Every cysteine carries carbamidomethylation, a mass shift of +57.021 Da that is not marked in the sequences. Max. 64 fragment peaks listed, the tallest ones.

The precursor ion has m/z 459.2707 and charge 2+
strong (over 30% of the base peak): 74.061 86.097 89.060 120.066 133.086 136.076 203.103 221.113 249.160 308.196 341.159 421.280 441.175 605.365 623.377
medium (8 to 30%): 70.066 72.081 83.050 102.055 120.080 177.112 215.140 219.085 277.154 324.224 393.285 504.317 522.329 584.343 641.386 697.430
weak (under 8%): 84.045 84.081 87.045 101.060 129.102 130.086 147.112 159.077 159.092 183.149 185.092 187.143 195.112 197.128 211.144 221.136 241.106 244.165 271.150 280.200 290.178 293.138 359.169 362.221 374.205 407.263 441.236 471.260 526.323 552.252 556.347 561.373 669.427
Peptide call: YLPPILTT 99%
Elemental formula: C45H72N8O12
Calculated monoisotopic mass: 916.5270 Da
Precursor error: -0.1 ppm
Share of listed intensity explained: 65%
Bonds covered: 6 of 7
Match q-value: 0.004
Neutral mass: 916.527 Da
Specificity: one end was not made by the enzyme
Residues the ladder does not order: Y1-L2
Peaks accounted for:
70.066 imm. P
74.061 imm. T
86.097 imm. L/I
102.055 y1-H2O+
120.066 y1+
136.076 imm. Y
183.149 internal LP-CO
187.143 internal LT-CO
195.112 internal PP
197.128 internal LT-H2O
203.103 y2-H2O+
211.144 internal LP
215.140 internal LT
221.113 y2+
249.160 a2+
277.154 b2+
308.196 internal LPP
374.205 b3+
421.280 internal LPPI
471.260 b4+
522.329 internal PPILT
526.323 y5-H2O+
556.347 a5+
584.343 b5+
623.377 y6-H2O+
641.386 y6+
697.430 b6+

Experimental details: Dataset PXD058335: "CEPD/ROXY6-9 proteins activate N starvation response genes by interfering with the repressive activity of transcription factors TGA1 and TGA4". The sample is from Arabidopsis thaliana. Enzyme used for proteolysis: trypsin. The measurements were made on Q Exactive HF. Processing: isotope clusters collapsed and converted to charge 1; other peaks left as measured.